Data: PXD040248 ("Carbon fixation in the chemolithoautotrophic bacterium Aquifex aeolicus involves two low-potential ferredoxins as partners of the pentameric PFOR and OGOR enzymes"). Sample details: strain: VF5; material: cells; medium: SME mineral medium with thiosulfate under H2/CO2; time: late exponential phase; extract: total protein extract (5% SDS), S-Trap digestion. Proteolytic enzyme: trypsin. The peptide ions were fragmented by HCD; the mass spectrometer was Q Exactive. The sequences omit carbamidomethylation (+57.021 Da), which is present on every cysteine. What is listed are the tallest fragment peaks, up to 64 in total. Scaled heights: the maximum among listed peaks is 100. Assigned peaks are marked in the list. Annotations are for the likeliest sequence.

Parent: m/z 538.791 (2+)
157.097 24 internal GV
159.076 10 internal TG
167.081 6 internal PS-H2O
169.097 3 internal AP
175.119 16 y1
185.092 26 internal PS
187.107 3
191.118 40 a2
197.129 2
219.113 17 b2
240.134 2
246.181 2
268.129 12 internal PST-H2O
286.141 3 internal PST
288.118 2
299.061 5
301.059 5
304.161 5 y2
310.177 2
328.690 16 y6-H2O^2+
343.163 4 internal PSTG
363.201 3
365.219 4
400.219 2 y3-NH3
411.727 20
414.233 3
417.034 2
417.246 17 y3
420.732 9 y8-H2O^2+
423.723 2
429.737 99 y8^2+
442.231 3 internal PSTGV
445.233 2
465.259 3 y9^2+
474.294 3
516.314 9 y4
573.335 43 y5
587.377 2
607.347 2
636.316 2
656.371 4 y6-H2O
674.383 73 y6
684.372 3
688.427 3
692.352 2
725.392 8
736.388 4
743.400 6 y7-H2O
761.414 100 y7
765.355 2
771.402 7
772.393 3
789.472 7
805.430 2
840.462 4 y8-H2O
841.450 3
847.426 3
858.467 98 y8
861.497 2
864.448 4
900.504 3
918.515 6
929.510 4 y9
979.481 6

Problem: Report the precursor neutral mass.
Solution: The m/z less the proton mass (1.00728), all multiplied by 2, is 1075.567 Da.

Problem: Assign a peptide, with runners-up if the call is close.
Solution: FAPSTGVIER (firm, 99%)

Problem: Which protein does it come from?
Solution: Pyruvate carboxylase n-terminal domain (pycB, O67483), residues 347 to 356.

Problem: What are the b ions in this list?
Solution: b2.